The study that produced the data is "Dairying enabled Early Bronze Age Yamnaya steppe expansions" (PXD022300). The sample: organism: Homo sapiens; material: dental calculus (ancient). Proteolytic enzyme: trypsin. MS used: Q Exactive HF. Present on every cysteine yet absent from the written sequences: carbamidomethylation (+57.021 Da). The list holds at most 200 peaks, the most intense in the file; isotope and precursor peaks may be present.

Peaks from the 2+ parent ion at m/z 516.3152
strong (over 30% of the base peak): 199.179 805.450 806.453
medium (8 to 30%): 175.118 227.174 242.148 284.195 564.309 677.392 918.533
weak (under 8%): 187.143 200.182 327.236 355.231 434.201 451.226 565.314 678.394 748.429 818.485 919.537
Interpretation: IIGAILFER
Estimated confidence: firm, 99%
Molecular formula: C49H82N12O12
Monoisotopic mass: 1030.6175 Da
Share of listed intensity explained: 99%
Residues the ladder does not order: F7-E8
Ion assignments: y1 = 175.12; a2 = 199.18; a2 13C = 200.18; b2 = 227.17; internal IGA = 242.15; b3 = 284.20; a4 = 327.24; b4 = 355.23; y3-NH3 = 434.20; y3 = 451.23; y4 = 564.31; y4 13C = 565.31; y5 = 677.39; y5 13C = 678.39; y6 = 748.43; y7 = 805.45; y7 13C = 806.45; y8 = 918.53; y8 13C = 919.54